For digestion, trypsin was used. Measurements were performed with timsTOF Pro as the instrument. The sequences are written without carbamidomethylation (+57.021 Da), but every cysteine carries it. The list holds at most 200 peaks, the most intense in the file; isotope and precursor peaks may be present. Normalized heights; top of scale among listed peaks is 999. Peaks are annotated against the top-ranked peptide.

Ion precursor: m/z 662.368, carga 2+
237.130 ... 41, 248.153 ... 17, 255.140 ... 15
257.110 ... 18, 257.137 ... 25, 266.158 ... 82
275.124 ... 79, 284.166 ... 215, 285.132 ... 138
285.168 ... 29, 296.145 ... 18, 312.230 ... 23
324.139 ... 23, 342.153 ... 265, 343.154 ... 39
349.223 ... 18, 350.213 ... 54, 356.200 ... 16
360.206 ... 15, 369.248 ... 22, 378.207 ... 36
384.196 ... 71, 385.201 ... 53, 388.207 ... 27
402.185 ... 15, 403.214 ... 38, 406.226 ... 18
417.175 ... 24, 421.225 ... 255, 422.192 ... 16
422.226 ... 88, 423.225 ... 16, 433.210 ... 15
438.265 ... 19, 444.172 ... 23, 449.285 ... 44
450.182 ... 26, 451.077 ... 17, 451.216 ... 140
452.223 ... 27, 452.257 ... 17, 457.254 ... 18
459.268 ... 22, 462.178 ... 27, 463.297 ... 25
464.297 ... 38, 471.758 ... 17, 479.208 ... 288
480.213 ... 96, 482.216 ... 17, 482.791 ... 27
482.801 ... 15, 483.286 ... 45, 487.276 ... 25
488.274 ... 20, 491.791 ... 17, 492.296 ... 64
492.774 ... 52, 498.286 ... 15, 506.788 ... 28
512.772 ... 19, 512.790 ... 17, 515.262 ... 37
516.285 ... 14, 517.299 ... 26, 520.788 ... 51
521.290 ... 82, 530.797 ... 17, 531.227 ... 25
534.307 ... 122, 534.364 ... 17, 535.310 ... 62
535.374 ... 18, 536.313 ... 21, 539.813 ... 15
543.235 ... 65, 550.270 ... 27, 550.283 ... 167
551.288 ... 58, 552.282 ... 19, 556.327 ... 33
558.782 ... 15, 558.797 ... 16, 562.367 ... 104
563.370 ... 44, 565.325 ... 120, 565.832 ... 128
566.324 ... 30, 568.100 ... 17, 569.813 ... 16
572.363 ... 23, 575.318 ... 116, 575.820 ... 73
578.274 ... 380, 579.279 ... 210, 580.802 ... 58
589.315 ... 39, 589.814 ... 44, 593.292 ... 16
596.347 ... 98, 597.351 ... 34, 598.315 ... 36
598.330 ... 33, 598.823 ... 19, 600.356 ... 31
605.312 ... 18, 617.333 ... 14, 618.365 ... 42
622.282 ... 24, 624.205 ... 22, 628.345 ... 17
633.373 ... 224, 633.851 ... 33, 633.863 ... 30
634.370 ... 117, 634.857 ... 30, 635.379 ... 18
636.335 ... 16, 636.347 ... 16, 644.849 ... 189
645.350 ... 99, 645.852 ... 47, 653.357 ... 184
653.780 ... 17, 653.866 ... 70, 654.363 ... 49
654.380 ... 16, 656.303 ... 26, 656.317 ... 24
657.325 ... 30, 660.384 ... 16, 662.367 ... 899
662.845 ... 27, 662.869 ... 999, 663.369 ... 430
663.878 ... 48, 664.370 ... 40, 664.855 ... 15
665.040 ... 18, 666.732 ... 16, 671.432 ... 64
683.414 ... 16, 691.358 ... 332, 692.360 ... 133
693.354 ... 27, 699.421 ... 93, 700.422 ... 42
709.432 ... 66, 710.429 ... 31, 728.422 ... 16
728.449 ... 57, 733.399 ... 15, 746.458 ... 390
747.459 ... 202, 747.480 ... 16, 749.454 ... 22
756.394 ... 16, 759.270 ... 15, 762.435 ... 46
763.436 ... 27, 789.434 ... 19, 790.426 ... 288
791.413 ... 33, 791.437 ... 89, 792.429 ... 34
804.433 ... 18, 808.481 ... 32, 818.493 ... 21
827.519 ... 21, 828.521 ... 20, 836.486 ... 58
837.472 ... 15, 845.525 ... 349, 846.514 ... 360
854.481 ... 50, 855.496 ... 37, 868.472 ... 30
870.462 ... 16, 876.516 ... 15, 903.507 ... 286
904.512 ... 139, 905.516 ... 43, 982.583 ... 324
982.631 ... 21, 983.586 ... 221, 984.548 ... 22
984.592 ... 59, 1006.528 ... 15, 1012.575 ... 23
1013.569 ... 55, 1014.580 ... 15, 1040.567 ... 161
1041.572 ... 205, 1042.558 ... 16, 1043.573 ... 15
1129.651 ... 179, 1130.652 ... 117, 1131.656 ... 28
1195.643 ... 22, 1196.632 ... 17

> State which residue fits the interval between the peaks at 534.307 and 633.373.
A difference of 99.066 is observed; it matches valine (V), residue mass 99.068.

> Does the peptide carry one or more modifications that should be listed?
No modifications to list.

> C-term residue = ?
Lysine (K).

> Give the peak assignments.
ion	m/z
p 2+ 13C	662.869
p 2+	662.367
a6	663.369
y6	746.458
b5	578.274
y7	845.525
b6	691.358
y8	982.583
b4	479.208
b7	790.426
b8	903.507
b3	342.153
y3	421.225
y5	633.373
y8 13C	983.586
y2	284.166
b5 13C	579.279
b9 13C	1041.572
y6 13C	747.459
p-H2O 2+	653.357
y9	1129.651
a5	550.283
b9	1040.567
a4	451.216
b8 13C	904.512
int. HF	285.132
b6 13C	692.360
y9 2+ 13C	565.832
y4	534.307
y9 2+	565.325
y9 13C	1130.652
b4 13C	480.213
b7 13C	791.437
y3 13C	422.226
y2-H2O	266.158
int. HH	275.124
int. FHV	384.196
y4 13C	535.310
y8 13C2	984.592
a5 13C	551.288
int. HVI	350.213
b9 2+	520.788
a7	762.435
y8-NH3 2+	483.286
b10 2+ 13C	589.814
int. HVIV	449.285
b8 13C2	905.516
int. HV	237.130
a6 13C	664.370
b3 13C	343.154
b10 2+	589.315
y3-H2O	403.214
y10 2+	633.863
y2 13C	285.168
y9 13C2	1131.656
a4 13C	452.223
int. IHH	388.207
a7 13C	763.436
int. IVIH	463.297
int. HF-CO	257.137
b3-H2O	324.139
a9	1012.575
y4 13C2	536.313
b8 2+	452.257
y8 2+	491.791
int. HFH	422.192

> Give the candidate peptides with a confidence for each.
GHFHVIVIHHK (99%)

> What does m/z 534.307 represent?
That's y4 at m/z 534.307, in other words the last 4 residues (IHHK), charge 1+.